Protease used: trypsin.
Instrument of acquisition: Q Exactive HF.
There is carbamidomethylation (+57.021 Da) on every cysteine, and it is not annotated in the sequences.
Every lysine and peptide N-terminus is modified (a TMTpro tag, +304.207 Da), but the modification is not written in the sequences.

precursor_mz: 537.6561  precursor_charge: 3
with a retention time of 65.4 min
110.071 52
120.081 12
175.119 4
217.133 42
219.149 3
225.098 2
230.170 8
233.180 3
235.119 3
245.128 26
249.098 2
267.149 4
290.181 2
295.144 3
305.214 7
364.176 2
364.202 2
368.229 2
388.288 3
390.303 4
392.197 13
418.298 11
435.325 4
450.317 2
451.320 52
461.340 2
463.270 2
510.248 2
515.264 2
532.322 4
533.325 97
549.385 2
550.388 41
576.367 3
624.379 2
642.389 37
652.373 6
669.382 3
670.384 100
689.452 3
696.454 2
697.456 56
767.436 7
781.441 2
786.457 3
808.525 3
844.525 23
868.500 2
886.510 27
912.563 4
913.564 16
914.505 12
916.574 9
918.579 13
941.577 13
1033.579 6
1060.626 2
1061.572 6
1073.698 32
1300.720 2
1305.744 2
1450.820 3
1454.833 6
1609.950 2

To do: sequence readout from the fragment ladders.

The precursor's neutral mass is 1609.946 Da, given m/z 537.6561 and charge 3+.

The y series is read from the C-terminus and starts from water plus a proton (19.018):
y1 451.320: +432.302 = K(+304.21)
y2 550.388: +99.068 = V
y3 697.456: +147.068 = F
y4 844.525: +147.069 = F
y5 941.577: +97.052 = P
Mass difference, last y ion to MH+: 669.38 = an open gap

The b ions, taken from the N-terminus, build up from a proton (1.007):
b1 418.298: +417.291 = L/I with the terminal +304.21
b2 533.325: +115.027 = D
b3 670.384: +137.059 = H
b4 767.436: +97.052 = P
b5 914.505: +147.069 = F
b6 1061.572: +147.067 = F
From the last b ion up to MH+ less water: 531.37 = a mass that would fit K(+304.21) + V

The spectrum is assigned to LDHPFFVK, calculated mass 1609.948 Da. The steps do not tell L from I, so the letters chosen there are not shown by the ladders.

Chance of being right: 0.99
Fragment annotation:
ion	m/z
immonium H	110.07
immonium F	120.08
internal-PF-CO	217.13
internal-HP	235.12
internal-PF	245.13
internal-FF-CO	267.15
internal-FF	295.14
intact tag	305.21
a1	390.30
internal-PFF	392.20
b1	418.30
y1	451.32
b2	533.33
y2	550.39
a3	642.39
b3-H2O	652.37
b3	670.38
y3	697.46
b4	767.44
y4	844.53
a5	886.51
b5	914.51
y5	941.58
a6	1033.58
b6	1061.57